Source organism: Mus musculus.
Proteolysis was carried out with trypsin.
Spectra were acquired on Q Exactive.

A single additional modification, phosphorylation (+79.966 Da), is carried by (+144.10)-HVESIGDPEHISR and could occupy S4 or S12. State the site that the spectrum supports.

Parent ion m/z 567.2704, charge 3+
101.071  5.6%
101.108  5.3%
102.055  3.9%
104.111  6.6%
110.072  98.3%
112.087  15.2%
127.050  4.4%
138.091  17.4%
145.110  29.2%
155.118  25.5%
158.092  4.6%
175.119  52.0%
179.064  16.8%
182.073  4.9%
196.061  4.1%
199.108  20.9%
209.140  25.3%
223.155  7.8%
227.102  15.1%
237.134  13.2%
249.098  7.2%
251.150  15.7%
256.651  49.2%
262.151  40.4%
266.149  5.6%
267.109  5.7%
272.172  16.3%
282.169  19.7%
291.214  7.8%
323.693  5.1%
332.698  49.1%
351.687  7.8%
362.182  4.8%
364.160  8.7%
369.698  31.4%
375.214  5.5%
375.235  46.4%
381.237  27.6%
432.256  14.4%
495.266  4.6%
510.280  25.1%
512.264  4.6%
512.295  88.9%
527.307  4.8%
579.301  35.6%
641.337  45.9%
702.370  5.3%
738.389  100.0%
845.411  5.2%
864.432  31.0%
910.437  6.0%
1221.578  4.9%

The modification is placed on S4, which gives (+144.10)-HVES(+79.97)IGDPEHISR. Supporting ion data: y4^2 at 256.651, y4 at 512.295 and y6 at 738.389. Fit: S4, not S12.

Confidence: confident
Explained peaks: y1 +R = 175.119; y2 +S = 262.151; y3 +I = 375.235; y4 +H = 512.295; y4^2 = 256.651; y5 +E = 641.337; y6 +P = 738.389; y6^2 = 369.698; y8 +GD = 910.437; y9^2 +I = 512.264; b1 +(+144.10)-H = 282.169; b2 +V = 381.237; b3 +E = 510.280; y1-NH3 = 158.092; y4-NH3 = 495.266; y11-H3PO4 = 1221.578; b4-H3PO4 = 579.301; b7-H3PO4 = 864.432; internal-PE-CO = 199.108; internal-HI-CO = 223.155; internal-PE = 227.102; internal-EH-H2O = 249.098; internal-HI = 251.150; internal-EH = 267.109; internal-PEH = 364.160; imm(E) = 102.055; imm(H) = 110.072; imm(R-NH3) = 112.087; tag ion = 145.110